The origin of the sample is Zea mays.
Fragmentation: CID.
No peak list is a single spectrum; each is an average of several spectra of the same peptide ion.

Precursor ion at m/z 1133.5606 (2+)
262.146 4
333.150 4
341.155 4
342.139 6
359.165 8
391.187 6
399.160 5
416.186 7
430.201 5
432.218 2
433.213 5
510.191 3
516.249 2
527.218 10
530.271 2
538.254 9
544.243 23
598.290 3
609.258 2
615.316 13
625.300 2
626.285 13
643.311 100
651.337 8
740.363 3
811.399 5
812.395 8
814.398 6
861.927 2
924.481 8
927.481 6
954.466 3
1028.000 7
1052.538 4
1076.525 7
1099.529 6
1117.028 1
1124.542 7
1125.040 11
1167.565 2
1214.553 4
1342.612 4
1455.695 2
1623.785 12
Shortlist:
1) NPFGQVPALQDGDLYLFESR [very strong, 99%]
PTMs: none
Molecular formula: C103H152N26O32
Monoisotopic mass: 2265.1066 Da
Intensity explained: 95%
Species: Zea mays
Residues the ladder does not order: G12-D13, S19-R20
Identified fragments: 262.146 y2, 333.150 int(FGQ), 341.155 b3-H2O, 342.139 b3-NH3, 359.165 b3, 391.187 y3, 399.160 b4-NH3, 416.186 b4, 430.201 int(PFGQ), 432.218 int(FGQV), 516.249 a5, 527.218 b5-NH3, 538.254 y4, 544.243 b5, 615.316 a6, 625.300 b6-H2O, 626.285 b6-NH3, 643.311 b6, 651.337 y5, 740.363 b7, 811.399 b8, 812.395 y14^2, 814.398 y6, 861.927 y15^2, 924.481 b9, 927.481 y7, 954.466 y17^2, 1028.000 y18^2, 1052.538 b10, 1076.525 y19^2, 1099.529 y9, 1124.542 precursor-H2O^2, 1125.040 precursor-NH3^2, 1167.565 b11, 1214.553 y10, 1342.612 y11, 1455.695 y12, 1623.785 y14